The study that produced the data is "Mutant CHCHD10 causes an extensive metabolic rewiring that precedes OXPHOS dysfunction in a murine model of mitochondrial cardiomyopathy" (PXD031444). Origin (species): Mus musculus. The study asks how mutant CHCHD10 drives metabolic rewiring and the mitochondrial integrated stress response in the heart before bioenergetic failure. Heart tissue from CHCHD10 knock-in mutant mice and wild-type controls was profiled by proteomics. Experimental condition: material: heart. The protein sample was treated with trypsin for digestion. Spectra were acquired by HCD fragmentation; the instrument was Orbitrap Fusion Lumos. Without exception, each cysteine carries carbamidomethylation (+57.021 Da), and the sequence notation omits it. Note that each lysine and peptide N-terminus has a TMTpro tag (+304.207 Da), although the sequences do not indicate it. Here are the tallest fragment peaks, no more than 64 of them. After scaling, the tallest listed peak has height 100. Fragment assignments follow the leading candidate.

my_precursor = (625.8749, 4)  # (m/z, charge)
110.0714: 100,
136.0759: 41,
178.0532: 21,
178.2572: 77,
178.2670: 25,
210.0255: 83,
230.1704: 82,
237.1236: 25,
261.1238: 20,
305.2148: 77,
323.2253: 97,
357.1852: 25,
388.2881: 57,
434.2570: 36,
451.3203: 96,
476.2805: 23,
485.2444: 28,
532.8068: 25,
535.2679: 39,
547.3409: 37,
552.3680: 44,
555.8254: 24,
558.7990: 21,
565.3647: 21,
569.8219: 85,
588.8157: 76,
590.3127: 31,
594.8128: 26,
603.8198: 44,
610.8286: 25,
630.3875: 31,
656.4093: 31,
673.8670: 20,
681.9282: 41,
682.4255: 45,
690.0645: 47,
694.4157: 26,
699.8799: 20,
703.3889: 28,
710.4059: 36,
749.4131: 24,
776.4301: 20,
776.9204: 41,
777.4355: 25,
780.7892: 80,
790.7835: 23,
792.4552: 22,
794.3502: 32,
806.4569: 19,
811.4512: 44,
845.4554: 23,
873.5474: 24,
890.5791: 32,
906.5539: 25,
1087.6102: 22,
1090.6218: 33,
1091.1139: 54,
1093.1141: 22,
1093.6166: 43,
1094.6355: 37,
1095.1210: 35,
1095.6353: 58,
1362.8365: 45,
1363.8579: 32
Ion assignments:
451.3203	y1
890.5791	y5
1362.8365	y9
681.9282	y9^2+
694.4157	y13^3+
535.2679	b2
569.8219	b5^2+
699.8799	b7^2+
749.4131	b8^2+
873.5474	y5-NH3
136.0759	Imm-Y
305.2148	intact tag
682.4255	y9^2+ M+1
Top candidate: DDNGKPYVLPSVRK (confidence 99%)
Molecular formula: C94[13C]21H189N23[15N]6O31 | Explained intensity: 23% | Cleavages seen: 7 of 13 | Source protein: Aspartate aminotransferase, mitochondrial (Got2, P05202) | Location: 69-82 | Stretches of unproven order: N3-K5, P6-Y7, P10-R13